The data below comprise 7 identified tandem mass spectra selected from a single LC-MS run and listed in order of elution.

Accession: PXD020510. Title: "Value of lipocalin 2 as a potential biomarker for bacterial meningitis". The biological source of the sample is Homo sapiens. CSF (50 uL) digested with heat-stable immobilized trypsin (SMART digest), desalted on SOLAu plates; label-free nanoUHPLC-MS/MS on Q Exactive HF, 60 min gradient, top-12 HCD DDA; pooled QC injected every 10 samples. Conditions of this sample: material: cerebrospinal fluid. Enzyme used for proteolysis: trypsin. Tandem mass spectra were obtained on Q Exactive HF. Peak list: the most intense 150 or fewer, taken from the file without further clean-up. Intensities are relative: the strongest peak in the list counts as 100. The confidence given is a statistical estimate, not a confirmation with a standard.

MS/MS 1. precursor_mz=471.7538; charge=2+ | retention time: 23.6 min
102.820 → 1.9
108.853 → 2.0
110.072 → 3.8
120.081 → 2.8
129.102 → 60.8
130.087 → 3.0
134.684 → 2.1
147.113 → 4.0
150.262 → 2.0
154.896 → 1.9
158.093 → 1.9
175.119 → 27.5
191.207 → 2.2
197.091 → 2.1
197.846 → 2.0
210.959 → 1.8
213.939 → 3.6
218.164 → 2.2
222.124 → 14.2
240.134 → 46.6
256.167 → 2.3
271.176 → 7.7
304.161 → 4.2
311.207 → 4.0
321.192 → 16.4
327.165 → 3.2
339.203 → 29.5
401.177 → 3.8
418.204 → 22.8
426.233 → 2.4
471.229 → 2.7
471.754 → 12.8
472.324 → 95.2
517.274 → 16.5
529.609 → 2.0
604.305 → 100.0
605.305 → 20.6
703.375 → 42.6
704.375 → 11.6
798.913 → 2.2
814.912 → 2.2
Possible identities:
1. (-17.03)-QKVSVNER (prob. 0.99)
Elemental formula: C39H67N13O14
Theoretical neutral mass: 941.4930 Da
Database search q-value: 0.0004
Annotation: y1-NH3 (158.09) | y1 (175.12) | b2-H2O (222.12) | b2 (240.13) | y2 (304.16) | a3 (311.21) | b3-H2O (321.19) | b3 (339.20) | y3-NH3 (401.18) | y3 (418.20) | b4 (426.23) | prec^2+ (471.75) | y4 (517.27) | y5 (604.31) | y5 isotope (605.31) | y6 (703.38) | y6 isotope (704.38)

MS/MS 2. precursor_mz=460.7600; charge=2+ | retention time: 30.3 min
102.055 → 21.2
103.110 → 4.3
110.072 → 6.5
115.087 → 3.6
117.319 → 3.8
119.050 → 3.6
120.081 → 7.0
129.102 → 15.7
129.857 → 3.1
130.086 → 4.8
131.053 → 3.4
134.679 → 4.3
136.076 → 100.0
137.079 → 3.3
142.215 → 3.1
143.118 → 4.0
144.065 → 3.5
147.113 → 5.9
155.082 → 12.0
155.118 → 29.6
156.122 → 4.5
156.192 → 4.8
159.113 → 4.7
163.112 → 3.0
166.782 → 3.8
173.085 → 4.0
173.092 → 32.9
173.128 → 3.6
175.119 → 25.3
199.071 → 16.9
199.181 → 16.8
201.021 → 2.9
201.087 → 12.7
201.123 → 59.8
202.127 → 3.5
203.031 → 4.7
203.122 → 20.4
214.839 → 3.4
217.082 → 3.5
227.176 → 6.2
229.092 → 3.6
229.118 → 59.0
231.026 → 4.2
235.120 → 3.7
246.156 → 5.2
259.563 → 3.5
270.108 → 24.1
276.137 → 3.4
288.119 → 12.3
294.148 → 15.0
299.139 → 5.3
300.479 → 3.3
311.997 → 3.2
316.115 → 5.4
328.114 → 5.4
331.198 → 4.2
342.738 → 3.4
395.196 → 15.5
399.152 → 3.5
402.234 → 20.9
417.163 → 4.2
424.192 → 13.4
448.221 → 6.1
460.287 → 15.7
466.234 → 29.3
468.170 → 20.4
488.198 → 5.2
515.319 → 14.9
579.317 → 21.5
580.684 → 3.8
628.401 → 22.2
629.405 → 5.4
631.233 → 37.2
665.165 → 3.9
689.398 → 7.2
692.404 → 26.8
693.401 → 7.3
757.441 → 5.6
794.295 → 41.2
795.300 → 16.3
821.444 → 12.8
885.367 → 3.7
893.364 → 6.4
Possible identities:
1. VEIIATM(+15.99)K (prob. 0.99)
Elemental formula: C40H73N9O13S
Theoretical neutral mass: 919.5049 Da
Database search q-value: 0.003
Annotation: imm(E) (102.06) | y1-H2O (129.10) | y1-NH3 (130.09) | y1 (147.11) | a2 (201.12) | a2 isotope (202.13) | b2 (229.12) | y2-H2O (276.14) | y2 (294.15) | y3-CH4SO (331.20) | y3 (395.20) | y4-CH4SO (402.23) | y4-H2O (448.22) | y4 (466.23) | y5-CH4SO (515.32) | y5 (579.32) | y6-CH4SO (628.40) | y6-CH4SO isotope (629.41) | y6 (692.40) | y7-CH4SO (757.44) | y7 (821.44)

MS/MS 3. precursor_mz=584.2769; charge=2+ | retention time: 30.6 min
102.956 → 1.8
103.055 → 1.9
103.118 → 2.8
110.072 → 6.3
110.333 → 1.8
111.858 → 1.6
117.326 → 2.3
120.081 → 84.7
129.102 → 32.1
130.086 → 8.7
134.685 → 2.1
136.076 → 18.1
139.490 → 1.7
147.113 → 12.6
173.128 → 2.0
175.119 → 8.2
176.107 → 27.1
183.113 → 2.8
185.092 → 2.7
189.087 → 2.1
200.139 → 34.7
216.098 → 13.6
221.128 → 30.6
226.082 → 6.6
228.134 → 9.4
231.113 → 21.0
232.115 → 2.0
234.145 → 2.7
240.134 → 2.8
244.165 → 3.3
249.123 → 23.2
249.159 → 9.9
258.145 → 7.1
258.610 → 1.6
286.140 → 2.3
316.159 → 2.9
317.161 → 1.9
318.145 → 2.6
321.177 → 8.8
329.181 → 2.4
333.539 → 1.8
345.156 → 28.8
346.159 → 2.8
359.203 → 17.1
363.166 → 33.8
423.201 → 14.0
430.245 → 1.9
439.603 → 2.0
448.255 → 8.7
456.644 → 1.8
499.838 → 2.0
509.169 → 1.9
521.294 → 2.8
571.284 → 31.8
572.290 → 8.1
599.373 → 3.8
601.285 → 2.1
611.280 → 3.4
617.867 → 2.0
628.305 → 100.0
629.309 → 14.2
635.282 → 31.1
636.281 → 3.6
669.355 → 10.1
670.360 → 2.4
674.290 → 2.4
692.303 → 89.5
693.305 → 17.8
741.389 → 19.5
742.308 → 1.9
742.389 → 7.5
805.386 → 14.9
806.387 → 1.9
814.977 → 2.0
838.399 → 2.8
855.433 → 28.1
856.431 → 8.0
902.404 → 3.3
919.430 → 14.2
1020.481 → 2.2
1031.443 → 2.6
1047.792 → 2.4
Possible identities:
1. FTNIGPDTM(+15.99)R (prob. 0.99)
Elemental formula: C49H78N14O17S
Theoretical neutral mass: 1166.5390 Da
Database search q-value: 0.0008
Annotation: imm(F) (120.08) | y1 (175.12) | int NI-CO (200.14) | int TN (216.10) | a2 (221.13) | int NI (228.13) | b2-H2O (231.11) | b2-H2O isotope (232.12) | b2 (249.12) | y5^2+ (318.15) | int TNI (329.18) | b3-H2O (345.16) | b3-H2O isotope (346.16) | y3-CH4SO (359.20) | b3 (363.17) | y3 (423.20) | y5-CH4SO (571.28) | y5-CH4SO isotope (572.29) | y6-CH4SO (628.31) | y6-CH4SO isotope (629.31) | y5 (635.28) | y5 isotope (636.28) | y6-H2O (674.29) | y6 (692.30) | y6 isotope (693.31) | y7-CH4SO (741.39) | y7-CH4SO isotope (742.39) | y7 (805.39) | y7 isotope (806.39) | y8-CH4SO (855.43) | y8-CH4SO isotope (856.43) | y8-NH3 (902.40) | y8 (919.43) | y9 (1020.48)

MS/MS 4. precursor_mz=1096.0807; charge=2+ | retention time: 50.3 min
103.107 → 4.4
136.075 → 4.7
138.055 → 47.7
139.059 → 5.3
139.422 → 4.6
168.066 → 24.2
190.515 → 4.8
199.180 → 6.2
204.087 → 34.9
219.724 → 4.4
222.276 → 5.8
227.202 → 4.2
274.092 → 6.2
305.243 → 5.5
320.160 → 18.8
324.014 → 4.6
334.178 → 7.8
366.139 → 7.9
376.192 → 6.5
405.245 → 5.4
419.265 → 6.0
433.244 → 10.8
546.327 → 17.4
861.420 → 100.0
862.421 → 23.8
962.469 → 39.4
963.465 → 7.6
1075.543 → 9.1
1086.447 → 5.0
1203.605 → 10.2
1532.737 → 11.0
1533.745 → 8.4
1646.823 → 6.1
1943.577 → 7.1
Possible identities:
1. IIGYVISNQQITPGPAYSNR (prob. 0.90)
Elemental formula: C98H155N27O30
Theoretical neutral mass: 2190.1433 Da
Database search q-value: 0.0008
Annotation: imm(Y) (136.08) | a2 (199.18) | int GYV (320.16) | y3 (376.19) | int IGYV (433.24) | b5 (546.33) | y8 (861.42) | y8 isotope (862.42) | y9 (962.47) | y9 isotope (963.47) | y10 (1075.54) | y11 (1203.61) | y14 (1532.74) | y14 isotope (1533.75)

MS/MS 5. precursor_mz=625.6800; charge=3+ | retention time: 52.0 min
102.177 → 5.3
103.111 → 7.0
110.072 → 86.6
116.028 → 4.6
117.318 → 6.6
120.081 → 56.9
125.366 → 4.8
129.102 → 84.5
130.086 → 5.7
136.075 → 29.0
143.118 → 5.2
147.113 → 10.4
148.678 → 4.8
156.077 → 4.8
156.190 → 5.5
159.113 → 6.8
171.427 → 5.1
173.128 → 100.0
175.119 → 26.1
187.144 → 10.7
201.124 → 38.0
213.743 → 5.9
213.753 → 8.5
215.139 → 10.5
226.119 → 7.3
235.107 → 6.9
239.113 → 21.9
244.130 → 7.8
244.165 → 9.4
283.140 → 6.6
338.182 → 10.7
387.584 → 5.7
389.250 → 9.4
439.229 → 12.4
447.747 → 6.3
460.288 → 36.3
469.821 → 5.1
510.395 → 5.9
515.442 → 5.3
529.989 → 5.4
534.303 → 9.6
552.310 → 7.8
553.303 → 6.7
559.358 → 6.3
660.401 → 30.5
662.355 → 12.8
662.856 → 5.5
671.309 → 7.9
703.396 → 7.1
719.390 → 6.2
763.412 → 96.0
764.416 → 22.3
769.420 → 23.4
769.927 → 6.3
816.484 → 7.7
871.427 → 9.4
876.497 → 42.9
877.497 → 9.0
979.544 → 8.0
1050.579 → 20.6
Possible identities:
1. SLHTLFGDKLCTVATLR (prob. 0.90)
Annotation: imm(H) (110.07) | imm(F) (120.08) | a2 (173.13) | y1 (175.12) | int TL-CO (187.14) | b2 (201.12) | int TL (215.14) | int HT (239.11) | int DK (244.13) | b3 (338.18) | y3 (389.25) | b4 (439.23) | y4 (460.29) | b5-H2O (534.30) | b5 (552.31) | y5 (559.36) | y6 (660.40) | y12^2+ (662.36) | y12^2+ isotope (662.86) | y7 (763.41) | y7 isotope (764.42) | y14^2+ (769.42) | y14^2+ isotope (769.93) | b8 (871.43) | y8 (876.50) | y8 isotope (877.50)

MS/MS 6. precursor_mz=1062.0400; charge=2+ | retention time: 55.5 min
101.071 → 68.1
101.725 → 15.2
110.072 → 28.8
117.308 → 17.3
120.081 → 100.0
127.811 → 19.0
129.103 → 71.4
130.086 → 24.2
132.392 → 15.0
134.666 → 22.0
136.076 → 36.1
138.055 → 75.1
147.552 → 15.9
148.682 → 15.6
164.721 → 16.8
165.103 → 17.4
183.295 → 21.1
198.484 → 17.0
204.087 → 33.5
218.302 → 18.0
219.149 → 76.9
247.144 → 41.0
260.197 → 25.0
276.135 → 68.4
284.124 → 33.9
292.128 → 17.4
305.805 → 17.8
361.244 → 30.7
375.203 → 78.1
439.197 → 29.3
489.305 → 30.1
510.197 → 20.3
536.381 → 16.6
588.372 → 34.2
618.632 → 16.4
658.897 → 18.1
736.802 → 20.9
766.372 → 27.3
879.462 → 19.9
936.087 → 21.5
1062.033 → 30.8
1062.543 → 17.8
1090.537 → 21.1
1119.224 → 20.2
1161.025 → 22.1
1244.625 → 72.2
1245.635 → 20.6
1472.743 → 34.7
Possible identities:
1. VFQYIDLHQDEFVQTLK (prob. 0.99)
Elemental formula: C99H147N23O29
Theoretical neutral mass: 2122.0735 Da
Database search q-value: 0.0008
Annotation: imm(Q) (101.07) | imm(H) (110.07) | imm(F) (120.08) | y1-H2O (129.10) | y1-NH3 (130.09) | imm(Y) (136.08) | a2 (219.15) | b2 (247.14) | y2 (260.20) | int FQ (276.14) | int QY (292.13) | y3 (361.24) | b3 (375.20) | int FQY (439.20) | y4 (489.31) | int HQDE (510.20) | y5 (588.37) | b6 (766.37) | b7 (879.46) | y9-NH3 (1090.54) | y10 (1244.63) | y10 isotope (1245.64) | y12 (1472.74)

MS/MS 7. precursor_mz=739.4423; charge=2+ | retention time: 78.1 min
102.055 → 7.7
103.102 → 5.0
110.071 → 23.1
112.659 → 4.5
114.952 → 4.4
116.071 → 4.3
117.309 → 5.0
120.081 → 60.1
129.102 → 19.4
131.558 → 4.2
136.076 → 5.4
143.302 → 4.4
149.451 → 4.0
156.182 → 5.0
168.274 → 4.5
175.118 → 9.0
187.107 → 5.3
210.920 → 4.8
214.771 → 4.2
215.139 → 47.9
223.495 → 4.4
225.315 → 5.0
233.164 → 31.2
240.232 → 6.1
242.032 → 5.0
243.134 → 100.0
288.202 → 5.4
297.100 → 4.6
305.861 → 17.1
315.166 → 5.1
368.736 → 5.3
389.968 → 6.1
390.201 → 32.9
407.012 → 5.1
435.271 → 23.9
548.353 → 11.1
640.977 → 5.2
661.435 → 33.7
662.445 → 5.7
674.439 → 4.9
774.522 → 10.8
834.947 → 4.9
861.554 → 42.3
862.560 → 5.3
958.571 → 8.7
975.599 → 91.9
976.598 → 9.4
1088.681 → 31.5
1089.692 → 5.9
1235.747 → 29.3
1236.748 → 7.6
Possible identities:
1. LEFINSIILFLR (prob. 0.99)
Elemental formula: C72H116N16O17
Theoretical neutral mass: 1476.8704 Da
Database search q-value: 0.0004
Annotation: imm(E) (102.06) | imm(F) (120.08) | y1 (175.12) | a2 (215.14) | b2 (243.13) | y2 (288.20) | int INS (315.17) | b3 (390.20) | y3 (435.27) | y4 (548.35) | y5 (661.44) | y6 (774.52) | y7 (861.55) | y7 isotope (862.56) | y8-NH3 (958.57) | y8 (975.60) | y8 isotope (976.60) | y9 (1088.68) | y9 isotope (1089.69) | y10 (1235.75) | y10 isotope (1236.75)